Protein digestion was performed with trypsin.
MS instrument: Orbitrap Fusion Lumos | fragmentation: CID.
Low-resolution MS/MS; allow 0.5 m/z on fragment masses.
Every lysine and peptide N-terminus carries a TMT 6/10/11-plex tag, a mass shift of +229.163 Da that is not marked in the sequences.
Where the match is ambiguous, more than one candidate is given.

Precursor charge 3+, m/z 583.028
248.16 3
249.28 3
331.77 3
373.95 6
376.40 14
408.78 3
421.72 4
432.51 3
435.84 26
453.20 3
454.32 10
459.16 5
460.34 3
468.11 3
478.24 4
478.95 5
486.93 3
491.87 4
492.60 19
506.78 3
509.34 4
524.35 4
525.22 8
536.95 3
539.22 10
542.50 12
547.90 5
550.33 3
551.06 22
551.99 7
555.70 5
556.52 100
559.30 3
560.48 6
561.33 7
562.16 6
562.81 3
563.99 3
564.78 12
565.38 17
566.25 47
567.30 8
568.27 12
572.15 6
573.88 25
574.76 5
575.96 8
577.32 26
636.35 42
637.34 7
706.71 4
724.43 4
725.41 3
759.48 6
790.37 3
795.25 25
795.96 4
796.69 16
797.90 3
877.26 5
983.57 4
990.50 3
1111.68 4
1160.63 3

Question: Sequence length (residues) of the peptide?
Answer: 9 residues in total.

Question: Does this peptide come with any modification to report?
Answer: The answer is no.

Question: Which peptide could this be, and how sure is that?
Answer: {"KPGEIQPYK": "near certain"}

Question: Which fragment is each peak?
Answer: 376.40 y1 | 435.84 b4 2+ | 492.60 b5 2+ | 539.22 y2 | 556.52 b6 2+ | 559.30 a1 | 577.32 p-H2O 3+ | 636.35 y3 | 637.34 y3 isotope | 724.43 b3-NH3 | 983.57 b5 | 1111.68 b6 | 1160.63 y8

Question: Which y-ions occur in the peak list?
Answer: y1, y2, y3 and y8.